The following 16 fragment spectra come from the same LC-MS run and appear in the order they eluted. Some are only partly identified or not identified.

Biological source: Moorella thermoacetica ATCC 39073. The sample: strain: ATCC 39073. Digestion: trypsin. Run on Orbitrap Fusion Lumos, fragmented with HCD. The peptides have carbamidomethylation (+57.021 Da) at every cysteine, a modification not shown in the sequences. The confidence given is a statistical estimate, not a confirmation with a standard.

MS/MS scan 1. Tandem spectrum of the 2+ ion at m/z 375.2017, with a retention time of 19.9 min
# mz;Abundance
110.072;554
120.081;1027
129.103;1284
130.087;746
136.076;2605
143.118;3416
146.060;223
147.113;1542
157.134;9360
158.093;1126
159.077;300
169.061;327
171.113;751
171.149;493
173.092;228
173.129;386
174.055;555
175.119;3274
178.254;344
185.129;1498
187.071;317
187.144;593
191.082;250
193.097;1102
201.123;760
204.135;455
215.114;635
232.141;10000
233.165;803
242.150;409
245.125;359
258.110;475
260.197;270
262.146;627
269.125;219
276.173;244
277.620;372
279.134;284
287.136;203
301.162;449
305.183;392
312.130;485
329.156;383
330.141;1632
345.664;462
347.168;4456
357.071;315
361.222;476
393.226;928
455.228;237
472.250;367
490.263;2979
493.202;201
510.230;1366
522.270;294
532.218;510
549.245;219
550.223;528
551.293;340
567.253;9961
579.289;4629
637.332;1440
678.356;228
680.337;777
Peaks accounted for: none
Matches: no peptide assigned

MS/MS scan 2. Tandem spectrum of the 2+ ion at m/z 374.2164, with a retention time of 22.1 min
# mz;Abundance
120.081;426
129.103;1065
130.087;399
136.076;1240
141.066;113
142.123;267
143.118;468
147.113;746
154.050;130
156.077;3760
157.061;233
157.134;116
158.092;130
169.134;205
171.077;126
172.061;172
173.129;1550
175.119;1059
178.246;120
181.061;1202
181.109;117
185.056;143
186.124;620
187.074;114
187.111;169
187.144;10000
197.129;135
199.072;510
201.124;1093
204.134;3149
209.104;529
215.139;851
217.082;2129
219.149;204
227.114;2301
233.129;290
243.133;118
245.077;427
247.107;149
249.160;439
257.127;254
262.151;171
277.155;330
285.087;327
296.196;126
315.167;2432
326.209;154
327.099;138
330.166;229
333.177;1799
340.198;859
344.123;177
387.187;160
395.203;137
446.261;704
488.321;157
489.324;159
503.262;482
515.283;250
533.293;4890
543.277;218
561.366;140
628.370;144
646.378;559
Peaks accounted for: y1 +K at 147.113; y2 +G at 204.134; y3 +E at 333.177; y4 +L at 446.261; y5 +S at 533.293; y6 +L at 646.378; b2 +TL at 215.139; y1-H2O at 129.103; y1-NH3 at 130.087; y2-H2O at 186.124; y3-H2O at 315.167; y5-H2O at 515.283; y6-H2O at 628.370; b2-H2O at 197.129; a2 at 187.144; int. LS-CO at 173.129; int. EG at 187.074; int. LS at 201.124; int. LE at 243.133; int. SLE at 330.166; int. SLEG at 387.187
Matches:
1) TLSLEGK | secure
Modifications: none

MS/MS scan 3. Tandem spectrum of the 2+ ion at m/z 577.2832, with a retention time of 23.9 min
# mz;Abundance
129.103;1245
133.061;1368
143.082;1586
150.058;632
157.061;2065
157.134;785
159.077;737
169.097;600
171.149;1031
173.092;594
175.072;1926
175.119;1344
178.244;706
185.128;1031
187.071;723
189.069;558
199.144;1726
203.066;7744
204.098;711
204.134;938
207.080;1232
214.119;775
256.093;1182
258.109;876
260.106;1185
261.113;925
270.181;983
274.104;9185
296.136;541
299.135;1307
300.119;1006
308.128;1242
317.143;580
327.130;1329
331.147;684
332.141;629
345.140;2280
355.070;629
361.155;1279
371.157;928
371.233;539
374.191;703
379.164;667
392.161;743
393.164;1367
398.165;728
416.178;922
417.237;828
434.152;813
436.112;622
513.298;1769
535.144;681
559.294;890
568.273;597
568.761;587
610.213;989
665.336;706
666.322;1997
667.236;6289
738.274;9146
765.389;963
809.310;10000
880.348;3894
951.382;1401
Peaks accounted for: none
Matches: unidentified

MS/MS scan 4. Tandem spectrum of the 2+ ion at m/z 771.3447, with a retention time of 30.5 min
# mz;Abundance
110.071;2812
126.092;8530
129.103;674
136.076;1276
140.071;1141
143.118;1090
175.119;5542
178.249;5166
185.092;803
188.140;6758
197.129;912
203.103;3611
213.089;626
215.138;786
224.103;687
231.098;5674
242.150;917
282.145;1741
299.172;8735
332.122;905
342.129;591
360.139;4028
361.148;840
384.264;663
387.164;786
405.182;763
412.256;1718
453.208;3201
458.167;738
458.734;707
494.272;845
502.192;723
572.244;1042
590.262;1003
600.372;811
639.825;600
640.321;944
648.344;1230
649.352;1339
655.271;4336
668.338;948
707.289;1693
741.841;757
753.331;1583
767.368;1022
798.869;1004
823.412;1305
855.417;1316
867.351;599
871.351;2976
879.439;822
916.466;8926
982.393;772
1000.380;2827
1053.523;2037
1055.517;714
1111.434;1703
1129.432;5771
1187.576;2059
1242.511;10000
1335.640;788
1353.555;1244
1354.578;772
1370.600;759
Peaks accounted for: none
Matches: no peptide assigned

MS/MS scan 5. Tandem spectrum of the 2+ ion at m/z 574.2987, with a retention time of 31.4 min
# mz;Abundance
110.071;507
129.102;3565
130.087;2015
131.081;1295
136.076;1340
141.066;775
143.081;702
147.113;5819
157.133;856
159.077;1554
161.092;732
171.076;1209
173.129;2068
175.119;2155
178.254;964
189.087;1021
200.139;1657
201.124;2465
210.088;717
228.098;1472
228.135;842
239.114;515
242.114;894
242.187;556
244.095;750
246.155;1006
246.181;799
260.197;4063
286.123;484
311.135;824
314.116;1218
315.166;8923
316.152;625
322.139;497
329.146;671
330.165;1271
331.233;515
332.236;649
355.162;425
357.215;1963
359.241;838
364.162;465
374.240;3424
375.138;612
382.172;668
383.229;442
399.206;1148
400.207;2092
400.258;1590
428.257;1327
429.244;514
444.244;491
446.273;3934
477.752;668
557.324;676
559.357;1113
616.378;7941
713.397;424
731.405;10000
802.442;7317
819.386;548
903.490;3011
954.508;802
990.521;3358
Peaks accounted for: none
Matches: no confident match
Several fragments fit a peptide of similar m/z: GTSTADGLSIAR, 2+, precursor 574.80. Ions: b2 at 159.077; y1 at 175.119; y2 at 246.155; y3 at 359.241; y4 at 446.273; y5 at 559.357; y6 at 616.378; y7 at 731.405; y8 at 802.442; y9 at 903.490; y10 at 990.521

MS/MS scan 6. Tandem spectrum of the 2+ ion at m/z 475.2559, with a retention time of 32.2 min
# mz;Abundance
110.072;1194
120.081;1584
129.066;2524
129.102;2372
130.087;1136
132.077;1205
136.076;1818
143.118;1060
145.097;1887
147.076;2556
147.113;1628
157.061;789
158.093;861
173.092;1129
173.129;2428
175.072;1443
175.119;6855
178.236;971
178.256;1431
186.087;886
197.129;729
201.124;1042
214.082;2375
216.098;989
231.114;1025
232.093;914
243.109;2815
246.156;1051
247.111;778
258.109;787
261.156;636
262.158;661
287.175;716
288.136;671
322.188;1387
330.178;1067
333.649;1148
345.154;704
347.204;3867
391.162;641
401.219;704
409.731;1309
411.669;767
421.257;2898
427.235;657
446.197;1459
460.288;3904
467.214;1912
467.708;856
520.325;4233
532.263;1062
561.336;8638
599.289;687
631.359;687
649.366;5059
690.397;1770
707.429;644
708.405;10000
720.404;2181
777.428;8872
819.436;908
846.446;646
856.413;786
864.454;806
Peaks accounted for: none
Matches: no peptide assigned
Several fragments fit a peptide of similar m/z: SSGAEVVFR, 2+, precursor 476.25. Ions: b2 at 175.072; y1 at 175.119; b3 at 232.093; y2 at 322.188; y3 at 421.257; y4 at 520.325; y5 at 649.366; y6 at 720.404; y7 at 777.428; y8 at 864.454

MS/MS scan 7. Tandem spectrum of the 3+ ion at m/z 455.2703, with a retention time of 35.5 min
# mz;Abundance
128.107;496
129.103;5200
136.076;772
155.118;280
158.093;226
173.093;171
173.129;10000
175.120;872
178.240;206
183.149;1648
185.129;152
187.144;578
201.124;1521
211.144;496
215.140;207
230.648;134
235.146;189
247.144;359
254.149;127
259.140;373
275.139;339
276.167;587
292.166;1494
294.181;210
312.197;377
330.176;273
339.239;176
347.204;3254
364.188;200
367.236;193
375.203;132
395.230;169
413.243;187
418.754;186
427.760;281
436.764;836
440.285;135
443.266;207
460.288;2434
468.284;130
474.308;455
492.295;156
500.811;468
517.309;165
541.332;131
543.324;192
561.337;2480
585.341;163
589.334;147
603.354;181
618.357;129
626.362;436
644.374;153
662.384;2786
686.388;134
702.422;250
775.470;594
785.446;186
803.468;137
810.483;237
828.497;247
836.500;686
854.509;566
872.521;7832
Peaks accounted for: none
Matches: no peptide assigned

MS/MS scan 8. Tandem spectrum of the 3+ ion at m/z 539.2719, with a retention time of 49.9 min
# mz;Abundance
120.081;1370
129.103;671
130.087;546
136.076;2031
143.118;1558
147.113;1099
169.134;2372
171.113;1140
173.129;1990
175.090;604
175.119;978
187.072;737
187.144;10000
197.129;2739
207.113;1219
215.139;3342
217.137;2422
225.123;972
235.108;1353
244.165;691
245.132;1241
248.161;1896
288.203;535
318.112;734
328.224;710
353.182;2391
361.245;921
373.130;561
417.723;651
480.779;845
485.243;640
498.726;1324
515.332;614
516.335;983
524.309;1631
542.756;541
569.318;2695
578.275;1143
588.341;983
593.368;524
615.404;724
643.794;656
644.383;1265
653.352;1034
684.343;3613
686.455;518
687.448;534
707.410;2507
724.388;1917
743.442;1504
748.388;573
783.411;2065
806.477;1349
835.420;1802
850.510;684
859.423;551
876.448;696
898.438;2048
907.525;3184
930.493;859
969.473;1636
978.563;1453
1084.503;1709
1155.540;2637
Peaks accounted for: none
Matches: unidentified
Several fragments fit a peptide of similar m/z: TILMADADVDGSHIR, 3+, precursor 538.60. Ions: y1 at 175.119; b2 at 215.139; y2 at 288.203; b3 at 328.224; y5 at 569.318; y6 at 684.343; y7 at 783.411; y8 at 898.438; y9 at 969.473; y10 at 1084.503; y11 at 1155.540

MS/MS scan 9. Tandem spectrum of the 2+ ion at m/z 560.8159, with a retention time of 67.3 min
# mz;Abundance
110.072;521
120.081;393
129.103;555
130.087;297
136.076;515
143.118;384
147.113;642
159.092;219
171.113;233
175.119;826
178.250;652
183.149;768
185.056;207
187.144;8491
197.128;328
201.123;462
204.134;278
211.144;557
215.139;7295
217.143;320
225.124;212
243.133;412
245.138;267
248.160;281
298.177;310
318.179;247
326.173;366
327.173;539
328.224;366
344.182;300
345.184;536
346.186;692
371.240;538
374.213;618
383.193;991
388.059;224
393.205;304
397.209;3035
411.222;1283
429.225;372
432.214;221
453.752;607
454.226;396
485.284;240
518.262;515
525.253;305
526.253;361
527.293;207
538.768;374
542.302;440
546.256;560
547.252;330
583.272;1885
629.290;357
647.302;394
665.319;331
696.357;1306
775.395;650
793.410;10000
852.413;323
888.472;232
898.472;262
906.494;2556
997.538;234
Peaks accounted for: none
Matches: unidentified

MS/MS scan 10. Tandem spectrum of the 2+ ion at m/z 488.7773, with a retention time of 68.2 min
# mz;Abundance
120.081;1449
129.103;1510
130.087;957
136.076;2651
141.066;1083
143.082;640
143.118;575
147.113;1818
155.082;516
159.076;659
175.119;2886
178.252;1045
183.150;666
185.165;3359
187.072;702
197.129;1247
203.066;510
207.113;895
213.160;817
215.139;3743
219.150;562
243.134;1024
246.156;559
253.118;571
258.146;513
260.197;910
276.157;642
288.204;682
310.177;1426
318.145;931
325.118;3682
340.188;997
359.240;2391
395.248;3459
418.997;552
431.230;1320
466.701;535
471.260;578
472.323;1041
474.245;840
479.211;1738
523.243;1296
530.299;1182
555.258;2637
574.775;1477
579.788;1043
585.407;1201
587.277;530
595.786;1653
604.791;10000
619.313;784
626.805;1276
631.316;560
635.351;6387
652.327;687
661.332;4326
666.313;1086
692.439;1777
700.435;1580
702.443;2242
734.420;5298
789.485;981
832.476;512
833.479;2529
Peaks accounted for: y1 +R at 175.119; y2 +L at 288.204; y3 +A at 359.240; y5 +FE at 635.351; y6 +V at 734.420; b2 +EI at 243.134; b4-H2O at 471.260; a2 at 215.139; immonium F at 120.081
Matches:
1) EIVFEALR | favoured

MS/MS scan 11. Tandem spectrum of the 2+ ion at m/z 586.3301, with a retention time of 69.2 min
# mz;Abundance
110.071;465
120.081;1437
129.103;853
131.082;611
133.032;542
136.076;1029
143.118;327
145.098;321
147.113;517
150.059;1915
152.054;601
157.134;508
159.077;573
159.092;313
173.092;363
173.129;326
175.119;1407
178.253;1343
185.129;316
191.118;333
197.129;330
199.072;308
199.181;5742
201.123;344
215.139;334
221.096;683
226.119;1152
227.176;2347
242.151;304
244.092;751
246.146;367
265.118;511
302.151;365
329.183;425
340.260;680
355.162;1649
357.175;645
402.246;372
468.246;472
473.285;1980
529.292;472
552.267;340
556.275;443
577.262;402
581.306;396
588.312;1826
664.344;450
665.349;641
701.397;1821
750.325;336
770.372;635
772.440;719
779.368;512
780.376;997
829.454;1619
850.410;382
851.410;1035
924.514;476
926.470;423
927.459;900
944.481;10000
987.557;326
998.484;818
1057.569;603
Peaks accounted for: none
Matches: no confident match
Several fragments fit a peptide of similar m/z: LLDGALDALNR, 2+, precursor 585.83. Ions: y1 at 175.119; b2 at 227.176; y3 at 402.246; y4 at 473.285; y5 at 588.312; y6 at 701.397; y8 at 829.454; y9 at 944.481; y10 at 1057.569

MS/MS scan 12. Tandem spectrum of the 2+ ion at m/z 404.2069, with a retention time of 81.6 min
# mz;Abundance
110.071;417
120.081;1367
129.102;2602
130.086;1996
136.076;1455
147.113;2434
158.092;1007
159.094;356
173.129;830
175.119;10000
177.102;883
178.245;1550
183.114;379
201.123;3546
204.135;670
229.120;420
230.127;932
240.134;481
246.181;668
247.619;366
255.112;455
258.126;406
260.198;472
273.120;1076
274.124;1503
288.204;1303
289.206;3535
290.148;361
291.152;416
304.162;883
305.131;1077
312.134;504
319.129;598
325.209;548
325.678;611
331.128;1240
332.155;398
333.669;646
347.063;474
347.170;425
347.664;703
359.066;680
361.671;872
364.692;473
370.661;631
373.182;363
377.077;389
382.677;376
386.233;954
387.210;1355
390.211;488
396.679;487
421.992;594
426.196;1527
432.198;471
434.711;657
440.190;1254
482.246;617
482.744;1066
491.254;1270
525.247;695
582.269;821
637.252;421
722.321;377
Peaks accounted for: none
Matches: no confident match

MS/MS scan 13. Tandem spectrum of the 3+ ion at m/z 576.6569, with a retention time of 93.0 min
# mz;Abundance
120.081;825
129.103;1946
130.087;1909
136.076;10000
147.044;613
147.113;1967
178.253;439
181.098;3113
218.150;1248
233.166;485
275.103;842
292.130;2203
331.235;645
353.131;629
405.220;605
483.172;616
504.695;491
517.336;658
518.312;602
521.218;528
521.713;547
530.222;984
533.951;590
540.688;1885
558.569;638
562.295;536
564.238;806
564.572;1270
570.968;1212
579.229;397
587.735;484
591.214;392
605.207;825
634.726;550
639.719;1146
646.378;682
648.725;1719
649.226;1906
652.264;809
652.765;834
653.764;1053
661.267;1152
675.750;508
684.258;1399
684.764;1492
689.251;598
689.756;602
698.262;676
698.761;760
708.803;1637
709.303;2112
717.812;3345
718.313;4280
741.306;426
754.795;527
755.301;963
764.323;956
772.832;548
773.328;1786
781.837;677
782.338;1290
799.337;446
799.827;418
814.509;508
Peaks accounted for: y1 +K at 147.113; y7 at 814.509; y1-H2O at 129.103; y1-NH3 at 130.087
Matches:
1) DKTQAEIQEAIQLIK | uncertain

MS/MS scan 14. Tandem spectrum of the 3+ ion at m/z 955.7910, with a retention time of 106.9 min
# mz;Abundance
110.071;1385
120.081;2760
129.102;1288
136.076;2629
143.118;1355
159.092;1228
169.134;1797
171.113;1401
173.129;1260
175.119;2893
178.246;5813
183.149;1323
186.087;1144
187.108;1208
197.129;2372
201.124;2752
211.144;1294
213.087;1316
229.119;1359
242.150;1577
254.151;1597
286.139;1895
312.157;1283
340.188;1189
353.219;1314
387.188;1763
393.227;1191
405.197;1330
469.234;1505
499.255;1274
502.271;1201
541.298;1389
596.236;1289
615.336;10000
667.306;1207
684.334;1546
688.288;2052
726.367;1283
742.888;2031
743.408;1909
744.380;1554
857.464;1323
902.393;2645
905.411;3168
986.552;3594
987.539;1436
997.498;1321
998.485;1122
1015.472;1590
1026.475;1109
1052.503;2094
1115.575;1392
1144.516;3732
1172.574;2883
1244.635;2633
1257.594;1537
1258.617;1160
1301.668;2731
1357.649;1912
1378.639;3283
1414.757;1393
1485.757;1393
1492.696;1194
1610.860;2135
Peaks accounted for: y1 +R at 175.119; y3 +FA at 393.227; y8 at 905.411; y12 at 1378.639; y13 +N at 1492.696; b6 at 667.306; b11-NH3 at 1257.594; immonium F at 120.081
Matches:
1) (pyro)-QQNDVVIM(ox)SIFVNPTQFGPNEDFAR | favoured

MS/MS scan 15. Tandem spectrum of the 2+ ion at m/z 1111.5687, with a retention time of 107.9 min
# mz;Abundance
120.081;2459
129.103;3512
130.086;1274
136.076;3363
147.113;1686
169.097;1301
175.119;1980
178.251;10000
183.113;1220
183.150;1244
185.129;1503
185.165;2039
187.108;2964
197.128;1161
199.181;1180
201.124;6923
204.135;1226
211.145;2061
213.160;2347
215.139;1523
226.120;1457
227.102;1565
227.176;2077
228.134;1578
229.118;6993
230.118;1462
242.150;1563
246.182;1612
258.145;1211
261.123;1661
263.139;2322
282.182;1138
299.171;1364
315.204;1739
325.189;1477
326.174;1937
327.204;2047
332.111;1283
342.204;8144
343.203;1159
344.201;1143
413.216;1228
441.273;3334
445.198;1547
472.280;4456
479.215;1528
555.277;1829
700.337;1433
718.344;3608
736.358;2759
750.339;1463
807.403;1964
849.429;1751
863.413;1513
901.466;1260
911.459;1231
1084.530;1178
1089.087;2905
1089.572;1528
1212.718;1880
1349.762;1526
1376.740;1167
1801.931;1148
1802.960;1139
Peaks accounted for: none
Matches: no reliable match

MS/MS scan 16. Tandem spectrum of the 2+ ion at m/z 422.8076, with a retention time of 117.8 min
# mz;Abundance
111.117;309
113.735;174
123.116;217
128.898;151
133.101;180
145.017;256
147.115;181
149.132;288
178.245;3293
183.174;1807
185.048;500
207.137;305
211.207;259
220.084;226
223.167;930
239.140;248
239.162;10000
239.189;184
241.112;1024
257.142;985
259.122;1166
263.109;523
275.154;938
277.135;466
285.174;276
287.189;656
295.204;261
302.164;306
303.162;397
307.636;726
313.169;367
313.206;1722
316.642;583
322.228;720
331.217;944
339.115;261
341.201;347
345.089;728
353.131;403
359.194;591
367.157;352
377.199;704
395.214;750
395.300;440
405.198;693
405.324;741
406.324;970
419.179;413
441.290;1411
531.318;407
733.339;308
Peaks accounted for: none
Matches: none found